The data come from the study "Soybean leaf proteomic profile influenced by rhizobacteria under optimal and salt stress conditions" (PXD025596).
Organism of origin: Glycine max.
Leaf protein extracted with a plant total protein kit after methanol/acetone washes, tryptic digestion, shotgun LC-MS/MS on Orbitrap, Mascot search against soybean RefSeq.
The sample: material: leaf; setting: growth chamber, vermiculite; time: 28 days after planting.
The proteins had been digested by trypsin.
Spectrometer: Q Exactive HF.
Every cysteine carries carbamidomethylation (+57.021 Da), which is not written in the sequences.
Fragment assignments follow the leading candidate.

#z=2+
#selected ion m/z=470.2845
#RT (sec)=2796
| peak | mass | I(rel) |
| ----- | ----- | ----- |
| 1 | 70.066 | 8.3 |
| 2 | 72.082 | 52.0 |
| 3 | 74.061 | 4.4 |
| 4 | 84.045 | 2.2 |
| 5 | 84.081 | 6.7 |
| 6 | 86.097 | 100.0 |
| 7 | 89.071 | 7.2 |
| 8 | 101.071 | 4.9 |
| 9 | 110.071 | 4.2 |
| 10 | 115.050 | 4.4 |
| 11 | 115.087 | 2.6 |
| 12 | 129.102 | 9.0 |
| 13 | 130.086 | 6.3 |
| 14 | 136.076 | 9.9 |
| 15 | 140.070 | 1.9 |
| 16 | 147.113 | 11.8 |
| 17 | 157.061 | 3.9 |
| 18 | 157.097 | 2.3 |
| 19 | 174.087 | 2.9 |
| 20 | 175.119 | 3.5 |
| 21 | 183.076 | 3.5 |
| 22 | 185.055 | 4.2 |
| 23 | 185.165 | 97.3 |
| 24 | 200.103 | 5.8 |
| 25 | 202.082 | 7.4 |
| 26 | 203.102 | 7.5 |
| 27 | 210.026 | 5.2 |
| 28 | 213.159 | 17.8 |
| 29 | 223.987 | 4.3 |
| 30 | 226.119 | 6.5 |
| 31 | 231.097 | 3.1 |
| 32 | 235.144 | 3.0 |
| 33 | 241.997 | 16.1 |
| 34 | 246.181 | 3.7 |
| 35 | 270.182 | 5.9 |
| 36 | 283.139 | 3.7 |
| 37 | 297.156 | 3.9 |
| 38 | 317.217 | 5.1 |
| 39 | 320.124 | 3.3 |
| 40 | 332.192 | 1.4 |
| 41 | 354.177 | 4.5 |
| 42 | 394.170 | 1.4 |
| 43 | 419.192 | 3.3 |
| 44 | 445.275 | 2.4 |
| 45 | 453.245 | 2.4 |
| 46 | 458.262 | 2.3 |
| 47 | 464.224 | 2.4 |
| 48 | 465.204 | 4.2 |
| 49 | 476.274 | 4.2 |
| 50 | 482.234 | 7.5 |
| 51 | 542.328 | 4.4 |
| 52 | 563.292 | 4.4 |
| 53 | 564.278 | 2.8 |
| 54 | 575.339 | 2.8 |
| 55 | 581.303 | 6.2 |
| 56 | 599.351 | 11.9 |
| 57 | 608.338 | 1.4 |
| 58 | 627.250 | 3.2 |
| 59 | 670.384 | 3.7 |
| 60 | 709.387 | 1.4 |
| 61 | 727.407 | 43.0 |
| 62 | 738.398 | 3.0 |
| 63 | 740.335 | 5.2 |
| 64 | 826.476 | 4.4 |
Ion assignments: y1 +K 147.113, y2 +V 246.181, y3 +A 317.217, y4 +Q 445.275, y5 +P 542.328, y6 +G 599.351, y7 +A 670.384, y8 +G 727.407, y9 +V 826.476, b2 +LV 213.159, b3 +G 270.182, y1-18 129.102, y1-17 130.086, a2 185.165, internal-VG 157.097, internal-QA 200.103, internal-PQ 226.119, internal-GPQ 283.139, internal-PQA 297.156, internal-AGPQ 354.177, P immonium 70.066, V immonium 72.082, Q-17 immonium 84.045, K-17 immonium 84.081, L/I immonium 86.097, Q immonium 101.071
Candidates:
1. LVGAGPQAVK (secure)
Modified residues: none
Formula: C42H74N12O12
Mass error: -0.5 ppm
Explained intensity: 73%
Backbone bonds with an ion: 9 of 9
Protein's organism: Glycine max